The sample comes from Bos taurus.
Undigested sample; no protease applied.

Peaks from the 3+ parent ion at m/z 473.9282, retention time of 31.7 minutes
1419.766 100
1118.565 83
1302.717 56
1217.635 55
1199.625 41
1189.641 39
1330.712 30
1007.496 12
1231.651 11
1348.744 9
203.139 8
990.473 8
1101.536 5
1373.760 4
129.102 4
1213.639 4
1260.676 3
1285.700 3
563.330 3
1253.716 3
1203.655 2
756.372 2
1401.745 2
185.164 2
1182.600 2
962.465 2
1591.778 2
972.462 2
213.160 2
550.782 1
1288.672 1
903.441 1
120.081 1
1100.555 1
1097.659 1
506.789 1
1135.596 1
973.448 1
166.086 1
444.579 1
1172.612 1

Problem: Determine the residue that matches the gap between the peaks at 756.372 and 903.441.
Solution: The gap equals 147.069 and corresponds to phenylalanine (F), which has a residue mass of 147.068.

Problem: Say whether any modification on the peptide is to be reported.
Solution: No reportable modification.

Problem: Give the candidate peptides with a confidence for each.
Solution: RQREGEFSKVLA
Match confidence: 0.99

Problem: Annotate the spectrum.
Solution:
120.081,Imm-F
185.164,int. VL-CO
203.139,y2+
213.160,int. VL
550.782,b9-H2O++
756.372,b6+
903.441,b7+
972.462,b8-H2O+
973.448,b8-NH3+
990.473,b8+
1100.555,b9-H2O+
1101.536,b9-NH3+
1118.565,b9+
1189.641,a10+
1199.625,b10-H2O+
1217.635,b10+
1302.717,a11+
1330.712,b11+
1419.766,precursor+

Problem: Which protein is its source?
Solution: Large ribosomal subunit protein uL14m (MRPL14, Q1JQ99), residues 128 to 139.

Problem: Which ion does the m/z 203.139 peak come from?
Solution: m/z 203.139, ion y2+, the last 2 residues (LA), charge 1+.